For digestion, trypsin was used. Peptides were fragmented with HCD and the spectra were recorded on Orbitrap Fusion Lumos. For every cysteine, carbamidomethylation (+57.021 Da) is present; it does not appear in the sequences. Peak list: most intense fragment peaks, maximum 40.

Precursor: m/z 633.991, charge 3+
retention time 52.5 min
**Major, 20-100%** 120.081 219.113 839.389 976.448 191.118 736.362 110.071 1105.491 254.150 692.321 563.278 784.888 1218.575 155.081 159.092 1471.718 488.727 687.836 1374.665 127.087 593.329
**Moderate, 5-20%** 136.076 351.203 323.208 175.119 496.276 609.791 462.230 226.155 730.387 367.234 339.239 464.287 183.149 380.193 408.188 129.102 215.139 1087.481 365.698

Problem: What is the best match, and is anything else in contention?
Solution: FALPPGVLEHFETATRD [confident]

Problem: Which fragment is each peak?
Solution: 110.071 (H immonium), 120.081 (F immonium), 127.087 (int. PG-CO), 155.081 (int. PG), 191.118 (a2), 219.113 (b2), 254.150 (int. PGV), 351.203 (int. PPGV), 367.234 (int. PGVL), 380.193 (int. LEH), 462.230 (y4), 464.287 (int. PPGVL), 488.727 (y8++), 496.276 (int. PGVLE), 563.278 (y5), 593.329 (int. PPGVLE), 609.791 (y10++), 687.836 (y12++), 692.321 (y6), 736.362 (y13++), 784.888 (y14++), 839.389 (y7), 976.448 (y8), 1087.481 (y9-H2O), 1105.491 (y9), 1218.575 (y10), 1374.665 (y12), 1471.718 (y13)

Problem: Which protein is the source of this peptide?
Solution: Tyrosinase copper-binding domain-containing protein (O3P69_015331, A0AAW0T4M2), residues 414 to 430; it is shared, with other genes numbering 5.

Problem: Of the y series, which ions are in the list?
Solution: y4, y5, y6, y7, y8, y9, y10, y12, y13 and y14.